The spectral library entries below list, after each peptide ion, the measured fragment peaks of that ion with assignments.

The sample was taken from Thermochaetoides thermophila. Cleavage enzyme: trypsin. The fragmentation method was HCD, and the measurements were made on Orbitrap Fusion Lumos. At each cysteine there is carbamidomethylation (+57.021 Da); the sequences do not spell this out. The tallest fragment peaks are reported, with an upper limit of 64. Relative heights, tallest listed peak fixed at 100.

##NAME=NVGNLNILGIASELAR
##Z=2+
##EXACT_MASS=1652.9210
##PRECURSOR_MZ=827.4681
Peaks
929.541;100 y9|816.457;95 y8|1156.668;66 y11|1440.816;41 y14|1042.625;37 y10|186.124;34 a2|646.352;31 y6|214.119;22 b2|1269.751;21 y12|759.436;12 y7|
575.315;11 y5|708.368;11 b7-NH3|1383.793;11 y13|498.267;11 b5|385.184;10 b4|578.257;10|481.241;9 b5-NH3|939.526;9|595.284;9 b6-NH3|691.341;8|
725.394;7 b7|1423.788;7 y14-NH3|228.134;6 int NL|271.140;6 b3|359.240;6 y3|453.246;6|285.156;5 int GNL|368.157;5 b4-NH3|1139.643;5 y11-NH3|512.283;5|
382.173;4|495.257;4|357.250;4|470.272;4 y4-H2O|399.199;4 int GNLN|246.156;4 y2|1166.654;4 b12|464.214;4|612.310;3 b6|821.452;3 b8-NH3|
680.372;3|508.252;3|561.230;3|550.261;3|712.490;3|1052.609;3|1550.849;3|340.162;3|1032.497;3|488.283;3 y4|
436.220;3|804.424;2|299.135;2|342.177;2 int NLN|1167.638;2|282.181;2|838.477;2 b8|341.218;2 int LNI|197.092;2 b2-NH3|566.330;2|
608.340;2|200.139;2 int NL-CO|663.347;2|394.210;2
END
Est. probability: 99%